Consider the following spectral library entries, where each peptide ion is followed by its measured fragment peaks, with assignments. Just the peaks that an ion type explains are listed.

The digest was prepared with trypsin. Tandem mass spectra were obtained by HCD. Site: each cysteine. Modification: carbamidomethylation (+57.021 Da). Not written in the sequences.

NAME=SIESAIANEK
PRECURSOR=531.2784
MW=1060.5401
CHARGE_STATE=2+
| idx | M/Z | intensity | label |
| ----- | ----- | ----- | ----- |
| 1 | 84.05 | 165 | E-H2O immonium |
| 2 | 84.08 | 85 | K-NH3 immonium |
| 3 | 86.10 | 657 | L/I immonium |
| 4 | 87.06 | 63 | N immonium |
| 5 | 102.06 | 113 | E immonium |
| 6 | 129.10 | 209 | y1-H2O |
| 7 | 130.09 | 63 | y1-NH3 |
| 8 | 147.11 | 130 | y1 |
| 9 | 173.13 | 999 | a2 |
| 10 | 201.12 | 233 | b2 |
| 11 | 258.15 | 45 | y2-H2O |
| 12 | 276.16 | 33 | y2 |
| 13 | 288.12 | 38 | int(ESA) |
| 14 | 373.17 | 46 | y3-NH3 |
| 15 | 390.20 | 83 | y3 |
| 16 | 461.24 | 153 | y4 |
| 17 | 574.32 | 78 | y5 |
| 18 | 645.36 | 49 | y6 |
| 19 | 732.39 | 126 | y7 |
| 20 | 769.37 | 43 | b8-NH3 |
| 21 | 843.42 | 48 | y8-H2O |
| 22 | 861.43 | 172 | y8 |
| 23 | 897.43 | 115 | b9-H2O |
//
Assignment confidence: 99%

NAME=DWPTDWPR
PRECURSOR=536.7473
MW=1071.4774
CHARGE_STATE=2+
| idx | M/Z | intensity | label |
| ----- | ----- | ----- | ----- |
| 1 | 88.04 | 42 | a1 |
| 2 | 159.09 | 300 | W immonium |
| 3 | 171.11 | 162 | int(PT-CO) |
| 4 | 175.12 | 190 | y1 |
| 5 | 199.11 | 93 | int(PT) |
| 6 | 255.15 | 125 | y2-NH3 |
| 7 | 272.17 | 158 | y2 |
| 8 | 274.12 | 904 | a2 |
| 9 | 284.10 | 202 | b2-H2O |
| 10 | 296.12 | 46 | int(PTD-H2O) |
| 11 | 302.11 | 211 | b2 |
| 12 | 314.13 | 112 | int(PTD) |
| 13 | 386.19 | 473 | y6++ |
| 14 | 441.23 | 35 | y3-NH3 |
| 15 | 458.25 | 587 | y3 |
| 16 | 472.22 | 47 | a4 |
| 17 | 500.22 | 37 | b4 |
| 18 | 573.28 | 236 | y4 |
| 19 | 674.33 | 434 | y5 |
| 20 | 753.37 | 60 | y6-H2O |
| 21 | 754.36 | 39 | y6-NH3 |
| 22 | 771.38 | 999 | y6 |
//
Assignment confidence: 99%

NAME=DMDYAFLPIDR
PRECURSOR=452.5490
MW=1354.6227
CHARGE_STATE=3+
| idx | M/Z | intensity | label |
| ----- | ----- | ----- | ----- |
| 1 | 104.05 | 180 | M immonium |
| 2 | 120.08 | 572 | F immonium |
| 3 | 136.08 | 304 | Y immonium |
| 4 | 158.09 | 62 | y1-NH3 |
| 5 | 175.12 | 458 | y1 |
| 6 | 183.15 | 246 | int(LP-CO) |
| 7 | 191.12 | 39 | int(AF-CO) |
| 8 | 207.11 | 44 | int(YA-CO) |
| 9 | 211.14 | 102 | int(LP) |
| 10 | 219.08 | 170 | a2 |
| 11 | 219.11 | 31 | int(AF) |
| 12 | 235.11 | 39 | int(YA) |
| 13 | 247.07 | 121 | b2 |
| 14 | 250.65 | 235 | y4++ |
| 15 | 251.10 | 161 | int(DY-CO) |
| 16 | 273.12 | 64 | y2-NH3 |
| 17 | 279.10 | 121 | int(DY) |
| 18 | 290.15 | 116 | y2 |
| 19 | 350.13 | 101 | int(DYA) |
| 20 | 362.10 | 245 | b3 |
| 21 | 403.23 | 175 | y3 |
| 22 | 482.27 | 35 | y4-H2O |
| 23 | 483.26 | 89 | y4-NH3 |
| 24 | 500.28 | 999 | y4 |
| 25 | 525.17 | 62 | b4 |
| 26 | 596.21 | 45 | b5 |
| 27 | 613.37 | 73 | y5 |
| 28 | 760.44 | 44 | y6 |
| 29 | 831.47 | 29 | y7 |
//
Assignment confidence: 99%

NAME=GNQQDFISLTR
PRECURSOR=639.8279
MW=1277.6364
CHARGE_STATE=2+
| idx | M/Z | intensity | label |
| ----- | ----- | ----- | ----- |
| 1 | 101.07 | 602 | Q immonium |
| 2 | 120.08 | 462 | F immonium |
| 3 | 155.05 | 203 | b2-NH3 |
| 4 | 158.09 | 74 | y1-NH3 |
| 5 | 172.07 | 315 | b2 |
| 6 | 175.12 | 382 | y1 |
| 7 | 187.14 | 62 | int(LT-CO) |
| 8 | 201.12 | 80 | int(IS) |
| 9 | 215.14 | 409 | int(LT) |
| 10 | 216.10 | 91 | int(QD-CO) |
| 11 | 243.11 | 86 | int(NQ) |
| 12 | 244.09 | 142 | int(QD) |
| 13 | 257.12 | 65 | int(QQ) |
| 14 | 259.14 | 84 | y2-NH3 |
| 15 | 276.17 | 234 | y2 |
| 16 | 283.10 | 370 | b3-NH3 |
| 17 | 300.13 | 228 | b3 |
| 18 | 389.25 | 175 | y3 |
| 19 | 476.28 | 999 | y4 |
| 20 | 526.19 | 87 | b5-NH3 |
| 21 | 545.29 | 337 | y9-H2O++ |
| 22 | 589.37 | 558 | y5 |
| 23 | 736.44 | 550 | y6 |
| 24 | 851.46 | 699 | y7 |
| 25 | 962.50 | 137 | y8-NH3 |
| 26 | 979.52 | 475 | y8 |
| 27 | 1090.55 | 70 | y9-NH3 |
| 28 | 1091.56 | 91 | y9-NH3 13C |
| 29 | 1107.57 | 91 | y9 |
//
Assignment confidence: 99%